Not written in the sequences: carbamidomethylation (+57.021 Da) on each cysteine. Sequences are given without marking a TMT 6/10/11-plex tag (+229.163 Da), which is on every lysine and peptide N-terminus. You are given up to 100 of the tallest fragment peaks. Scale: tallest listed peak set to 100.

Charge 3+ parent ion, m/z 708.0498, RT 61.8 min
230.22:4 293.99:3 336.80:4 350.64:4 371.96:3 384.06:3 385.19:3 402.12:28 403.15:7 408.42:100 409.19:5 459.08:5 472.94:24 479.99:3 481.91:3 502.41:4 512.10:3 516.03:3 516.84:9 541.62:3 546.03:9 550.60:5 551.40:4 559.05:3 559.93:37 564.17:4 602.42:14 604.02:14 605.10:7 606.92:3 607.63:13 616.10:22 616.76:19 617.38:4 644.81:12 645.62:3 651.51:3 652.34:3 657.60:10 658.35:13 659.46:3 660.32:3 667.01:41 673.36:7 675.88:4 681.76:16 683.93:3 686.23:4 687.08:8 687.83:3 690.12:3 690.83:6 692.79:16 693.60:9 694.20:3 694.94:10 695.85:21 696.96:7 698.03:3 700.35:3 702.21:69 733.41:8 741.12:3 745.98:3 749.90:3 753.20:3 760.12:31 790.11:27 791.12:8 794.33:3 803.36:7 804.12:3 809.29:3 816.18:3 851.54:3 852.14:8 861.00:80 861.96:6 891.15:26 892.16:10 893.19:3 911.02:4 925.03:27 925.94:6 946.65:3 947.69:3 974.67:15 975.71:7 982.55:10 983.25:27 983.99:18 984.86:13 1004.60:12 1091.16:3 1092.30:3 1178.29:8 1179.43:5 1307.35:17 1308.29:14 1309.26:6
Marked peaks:
402.12 y3 +QVR
604.02 y5 +SD
790.11 y7 +GE
891.15 y8 +T
546.03 y10^2 +SL
1178.29 y11 +S
1307.35 y12 +E
700.35 b2 +KI
408.42 b3^2 +D
472.94 b4^2 +E
559.93 b6^2 +SS
616.10 b7^2 +L
667.01 b8^2 +T
695.85 b9^2 +G
760.12 b10^2 +E
803.36 b11^2 +S
861.00 b12^2 +D
925.03 b13^2 +Q
974.67 b14^2 +V
384.06 y3-H2O
657.60 b8-H2O^2
607.63 b7-NH3^2 or b7-H2O^2
702.21 prec-H2O^3
403.15 y3 13C
791.12 y7 13C
892.16 y8 13C
1179.43 y11 13C
1308.29 y12 13C
Assignment: KIDESSLTGESDQVR - almost certain, 99%
Error: -2.0 ppm | Explained intensity: 61% | Bonds covered: 13 of 14 | Protein's organism: Mus musculus | Measured neutral mass: 2121.128 Da | Order taken from the database: K1-I2

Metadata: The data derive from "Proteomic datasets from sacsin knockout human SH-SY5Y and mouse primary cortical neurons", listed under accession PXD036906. The sample was prepared from Mus musculus. enzyme=trypsin. MS/MS fragmentation: CID. The fragment scans are low resolution (about ±0.5 m/z).